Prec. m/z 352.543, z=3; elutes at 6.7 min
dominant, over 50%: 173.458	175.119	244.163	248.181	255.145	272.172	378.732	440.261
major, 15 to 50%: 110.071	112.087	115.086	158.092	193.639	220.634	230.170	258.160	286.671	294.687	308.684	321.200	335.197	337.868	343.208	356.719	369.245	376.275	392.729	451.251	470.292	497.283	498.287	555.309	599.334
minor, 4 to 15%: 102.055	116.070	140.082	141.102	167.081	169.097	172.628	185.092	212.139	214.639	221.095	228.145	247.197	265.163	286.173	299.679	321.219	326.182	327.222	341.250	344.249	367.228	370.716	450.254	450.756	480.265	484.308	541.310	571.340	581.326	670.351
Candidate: (+229.16)-RETPAPR
Confidence: 0.99
Other candidates: -
Mods: a TMT 6/10/11-plex tag on the N-terminus | Elemental formula: C42[13C]4H79N14[15N]O13 | Theoretical neutral mass: 1054.6086 Da | Intensity explained: 48% | Cleavages seen: 6 of 6 | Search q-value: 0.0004 | Taxon: Homo sapiens | Neutral mass: 1054.607 Da
Fragment matches: {"175.119": "y1", "272.172": "y2", "343.208": "y3", "440.261": "y4", "220.634": "y4++", "541.310": "y5", "670.351": "y6", "193.639": "b1++", "258.160": "b2++", "308.684": "b3++", "392.729": "b5++", "158.092": "y1-NH3", "255.145": "y2-NH3", "326.182": "y3-NH3", "498.287": "b2-NH3", "599.334": "b3-NH3", "299.679": "b3-H2O++", "141.102": "int(PA-CO)", "169.097": "int(PA)", "102.055": "imm(E)", "112.087": "imm(R-NH3)", "230.170": "tag ion"}

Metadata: The sample was prepared from Homo sapiens. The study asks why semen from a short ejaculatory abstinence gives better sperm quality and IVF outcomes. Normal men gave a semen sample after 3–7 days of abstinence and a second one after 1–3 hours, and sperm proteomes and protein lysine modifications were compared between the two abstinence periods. The digesting enzyme was trypsin. The peptide ions were fragmented by HCD; the mass spectrometer was Orbitrap Fusion.